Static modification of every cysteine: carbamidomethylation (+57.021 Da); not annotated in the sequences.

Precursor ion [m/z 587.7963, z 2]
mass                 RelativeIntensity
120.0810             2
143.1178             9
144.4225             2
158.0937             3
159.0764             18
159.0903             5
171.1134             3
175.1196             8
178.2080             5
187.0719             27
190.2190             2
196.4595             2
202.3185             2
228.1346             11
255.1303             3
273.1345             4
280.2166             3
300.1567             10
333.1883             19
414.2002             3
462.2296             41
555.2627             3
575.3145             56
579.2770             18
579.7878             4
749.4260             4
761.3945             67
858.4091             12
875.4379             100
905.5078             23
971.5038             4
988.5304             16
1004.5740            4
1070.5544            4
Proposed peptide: N[Deamidated]ALNWLESAR - 98%
Modified residues: deamidation on N1
Error: +0.2 ppm
Bonds covered: 7 of 9
Measured neutral mass: 1173.578 Da
Residues whose order the peaks leave open: N1-A2, S8-A9
Explained peaks: 175.1196 y1; 333.1883 y3; 462.2296 y4; 575.3145 y5; 761.3945 y6; 875.4379 y7; 988.5304 y8; 187.0719 b2; 300.1567 b3; 414.2002 b4; 158.0937 y1-NH3; 858.4091 y7-NH3; 971.5038 y8-NH3; 159.0764 a2; 579.2770 precursor-NH3^2; 228.1346 LN internal; 159.0903 Imm-W

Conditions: Species in the dataset: Spodoptera frugiperda and Trichoplusia ni. Sample details: strain: High Five; material: cells; extract: tryptic peptides, high pH reversed-phase prefractionated; method: MaxQuant Andromeda peak list, HCD FTMS. Proteins were subjected to digestion with trypsin. Peaks come from MaxQuant's processed lists, in which most multiply charged fragments are given as 1+.